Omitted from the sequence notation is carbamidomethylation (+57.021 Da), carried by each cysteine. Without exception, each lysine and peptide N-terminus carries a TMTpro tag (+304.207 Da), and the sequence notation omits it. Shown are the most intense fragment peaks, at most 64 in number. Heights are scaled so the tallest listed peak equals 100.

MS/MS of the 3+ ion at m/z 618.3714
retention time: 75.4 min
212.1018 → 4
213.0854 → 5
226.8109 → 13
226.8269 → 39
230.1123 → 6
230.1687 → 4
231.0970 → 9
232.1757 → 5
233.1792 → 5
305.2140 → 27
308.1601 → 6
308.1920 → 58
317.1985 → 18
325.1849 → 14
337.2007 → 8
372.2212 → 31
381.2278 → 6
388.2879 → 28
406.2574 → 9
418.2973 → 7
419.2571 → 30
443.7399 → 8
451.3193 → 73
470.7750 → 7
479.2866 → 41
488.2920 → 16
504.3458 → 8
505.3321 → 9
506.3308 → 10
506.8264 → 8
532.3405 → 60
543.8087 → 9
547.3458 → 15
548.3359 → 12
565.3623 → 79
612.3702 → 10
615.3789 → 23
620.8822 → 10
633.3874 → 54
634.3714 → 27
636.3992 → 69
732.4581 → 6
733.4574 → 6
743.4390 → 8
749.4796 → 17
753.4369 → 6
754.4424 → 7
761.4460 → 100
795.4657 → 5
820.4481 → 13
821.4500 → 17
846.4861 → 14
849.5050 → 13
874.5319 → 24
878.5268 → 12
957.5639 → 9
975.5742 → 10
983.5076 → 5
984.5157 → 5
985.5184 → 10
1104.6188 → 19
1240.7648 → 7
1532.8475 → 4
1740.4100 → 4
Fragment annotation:
y1 451.3193
y2 565.3623
y3 636.3992
y4 749.4796
y5 878.5268
b1 419.2571
b2 532.3405
b3 633.3874
b4 761.4460
b5 874.5319
b6 975.5742
b7 1104.6188
y2-NH3 548.3359
y4-NH3 732.4581
b3-H2O 615.3789
b4-H2O 743.4390
b6-H2O 957.5639
a2 504.3458
precursor-H2O^3 612.3702
internal-TQ-H2O 212.1018
internal-TE-H2O 213.0854
internal-TQ 230.1123
internal-TE 231.0970
whole tag 305.2140
Peptide matches:
- NITQLTELANK | 99%
Calculated mass: 1852.0915 Da; Mass error: +0.5 ppm; Share of listed intensity explained: 56%; Backbone bonds with an ion: 10 of 10; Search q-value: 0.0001; Protein's organism: Bdellovibrio bacteriovorus; Neutral mass: 1852.092 Da; Order not shown by the fragments: none

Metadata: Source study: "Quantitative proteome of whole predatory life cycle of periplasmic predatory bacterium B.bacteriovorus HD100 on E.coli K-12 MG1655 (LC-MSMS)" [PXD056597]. The sample under study is from Bdellovibrio bacteriovorus HD100. Digestion of the proteins employed trypsin. The instrument in this experiment was Orbitrap Fusion Lumos.